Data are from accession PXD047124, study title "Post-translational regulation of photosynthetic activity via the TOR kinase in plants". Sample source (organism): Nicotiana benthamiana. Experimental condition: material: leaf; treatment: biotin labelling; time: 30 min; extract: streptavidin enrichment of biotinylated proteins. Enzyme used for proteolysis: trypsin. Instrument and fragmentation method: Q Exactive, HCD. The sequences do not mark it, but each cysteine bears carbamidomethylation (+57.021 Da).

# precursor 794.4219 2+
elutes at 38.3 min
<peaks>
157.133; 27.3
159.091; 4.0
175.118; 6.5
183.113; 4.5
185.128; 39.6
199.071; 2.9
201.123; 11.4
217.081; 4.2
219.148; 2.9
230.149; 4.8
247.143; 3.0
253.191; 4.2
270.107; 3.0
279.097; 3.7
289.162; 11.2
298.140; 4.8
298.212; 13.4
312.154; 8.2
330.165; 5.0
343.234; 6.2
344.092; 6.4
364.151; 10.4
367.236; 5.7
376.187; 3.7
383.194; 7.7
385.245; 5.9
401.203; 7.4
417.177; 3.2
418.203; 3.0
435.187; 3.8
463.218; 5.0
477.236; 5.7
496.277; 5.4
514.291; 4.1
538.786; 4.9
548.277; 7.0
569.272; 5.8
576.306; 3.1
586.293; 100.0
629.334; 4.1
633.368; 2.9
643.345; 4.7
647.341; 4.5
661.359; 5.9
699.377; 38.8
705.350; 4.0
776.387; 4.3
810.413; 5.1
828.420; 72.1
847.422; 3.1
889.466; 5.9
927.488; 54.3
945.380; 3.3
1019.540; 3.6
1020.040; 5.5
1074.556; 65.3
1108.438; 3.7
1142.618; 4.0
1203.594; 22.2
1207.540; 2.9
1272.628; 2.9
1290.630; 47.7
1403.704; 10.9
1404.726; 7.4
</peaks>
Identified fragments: 175.118 [y1] | 289.162 [y2] | 418.203 [y3] | 586.293 [y5] | 699.377 [y6] | 828.420 [y7] | 927.488 [y8] | 1074.556 [y9] | 1203.594 [y10] | 1290.630 [y11] | 1403.704 [y12] | 185.128 [b2] | 298.212 [b3] | 385.245 [b4] | 514.291 [b5] | 661.359 [b6] | 889.466 [b8] | 569.272 [y5-NH3] | 810.413 [y7-H2O] | 1272.628 [y11-H2O] | 367.236 [b4-H2O] | 496.277 [b5-H2O] | 643.345 [b6-H2O] | 157.133 [a2] | 183.113 [int(LS-H2O)] | 199.071 [int(SE-H2O)] | 201.123 [int(LS)] | 217.081 [int(SE)] | 219.148 [int(FV-CO)] | 247.143 [int(FV)] | 298.140 [int(PAE)] | 312.154 [int(LSE-H2O)] | 330.165 [int(LSE)] | 364.151 [int(SEF)] | 376.187 [int(EFV)] | 463.218 [int(SEFV)] | 477.236 [int(LSEF)]
Leading candidate: AILSEFVEIPAENR [99%]
Molecular formula: C71H114N18O23
Monoisotopic mass: 1586.8304 Da
Bonds covered: 11 of 13
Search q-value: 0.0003
Precursor neutral mass: 1586.829 Da
Stretches of unproven order: A1-I2, P10-A11